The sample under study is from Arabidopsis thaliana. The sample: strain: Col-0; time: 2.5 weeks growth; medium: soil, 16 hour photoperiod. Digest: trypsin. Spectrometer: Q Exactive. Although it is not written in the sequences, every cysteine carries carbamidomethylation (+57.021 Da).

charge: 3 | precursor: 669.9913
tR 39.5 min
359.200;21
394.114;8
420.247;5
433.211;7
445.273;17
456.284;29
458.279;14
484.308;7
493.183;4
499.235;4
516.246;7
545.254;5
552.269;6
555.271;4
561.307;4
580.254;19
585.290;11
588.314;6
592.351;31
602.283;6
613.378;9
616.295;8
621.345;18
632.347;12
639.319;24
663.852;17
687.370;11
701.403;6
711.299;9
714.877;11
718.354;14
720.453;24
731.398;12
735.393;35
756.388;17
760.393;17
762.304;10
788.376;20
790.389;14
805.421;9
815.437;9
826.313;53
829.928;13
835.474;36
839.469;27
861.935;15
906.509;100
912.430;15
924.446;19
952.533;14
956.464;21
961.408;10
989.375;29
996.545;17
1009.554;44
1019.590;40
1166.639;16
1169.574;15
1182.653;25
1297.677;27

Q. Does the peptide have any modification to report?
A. Yes, oxidation on M5.

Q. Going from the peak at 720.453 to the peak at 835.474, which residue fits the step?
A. The spacing comes out at 115.021. That corresponds to aspartate (D), residue mass 115.027.

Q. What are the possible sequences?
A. PSTFM[Oxidation]MDYLADKFGIQK (confidence 90%) or PSTFMM[Oxidation]DYLADKFGIQK (confidence 5%)
These differ only in where the modification sits.

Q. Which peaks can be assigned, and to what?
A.
445.273  y4
592.351  y5
720.453  y6
835.474  y7
906.509  y8
1019.590  y9
1182.653  y10
1297.677  y11
714.877  y12(2+)
788.376  y13(2+)
912.430  y15(2+)
433.211  b4
580.254  b5
826.313  b7
989.375  b8
756.388  y13-CH4SO(2+)
516.246  b5-CH4SO
394.114  int(M[Oxidation]MD)